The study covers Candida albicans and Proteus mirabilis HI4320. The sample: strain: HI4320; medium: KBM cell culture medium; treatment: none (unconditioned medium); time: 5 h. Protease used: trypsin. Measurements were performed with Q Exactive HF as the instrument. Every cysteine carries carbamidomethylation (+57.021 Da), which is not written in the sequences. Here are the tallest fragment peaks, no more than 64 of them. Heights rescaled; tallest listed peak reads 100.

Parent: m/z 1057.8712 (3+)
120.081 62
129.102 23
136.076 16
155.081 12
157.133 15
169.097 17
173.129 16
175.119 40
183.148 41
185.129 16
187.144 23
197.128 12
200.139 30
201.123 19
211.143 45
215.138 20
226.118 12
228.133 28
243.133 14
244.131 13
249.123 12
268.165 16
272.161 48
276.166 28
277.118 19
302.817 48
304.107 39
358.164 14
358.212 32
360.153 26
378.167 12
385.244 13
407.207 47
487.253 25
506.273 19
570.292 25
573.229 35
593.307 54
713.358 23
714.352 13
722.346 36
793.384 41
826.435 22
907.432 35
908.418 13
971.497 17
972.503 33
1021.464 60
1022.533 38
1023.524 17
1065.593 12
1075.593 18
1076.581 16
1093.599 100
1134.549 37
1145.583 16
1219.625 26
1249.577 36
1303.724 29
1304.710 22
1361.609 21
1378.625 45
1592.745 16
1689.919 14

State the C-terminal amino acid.
Arginine, i.e. R.

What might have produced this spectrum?
EAGADIRLPVAPLFETLEDLNNAESVMTR (confidence 0.99)

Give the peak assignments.
120.081 is imm F, 169.097 is AP internal, 175.119 is y1, 183.148 is LP-CO internal, 187.144 is TL-CO internal, 197.128 is PV internal, 200.139 is LN-CO internal, 211.143 is LP internal, 215.138 is TL internal, 228.133 is LN internal, 243.133 is LE internal, 249.123 is FE-CO internal, 268.165 is PVA internal, 276.166 is y2, 277.118 is FE internal, 358.212 is PLF internal, 360.153 is FET-H2O internal, 378.167 is FET internal, 407.207 is y3, 487.253 is PLFE internal, 506.273 is y4, 593.307 is y5, 713.358 is b7, 722.346 is y6, 793.384 is y7, 826.435 is b8, 907.432 is y8, 1021.464 is y9, 1075.593 is b11-H2O, 1076.581 is b11-NH3, 1093.599 is b11, 1134.549 is y10, 1249.577 is y11, 1303.724 is b13, 1361.609 is y12-NH3, 1378.625 is y12, 1592.745 is y14

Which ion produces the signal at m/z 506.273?
The m/z 506.273 peak is y4, meaning the last 4 residues (VMTR), charge 1+.

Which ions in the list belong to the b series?
b7, b8, b11 and b13.

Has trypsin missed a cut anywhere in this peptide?
The chain stayed uncut after R7, which makes 1.

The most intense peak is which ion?
m/z: 1093.599 | Ion: b11 | Description: the first 11 residues (EAGADIRLPVA), charge 1+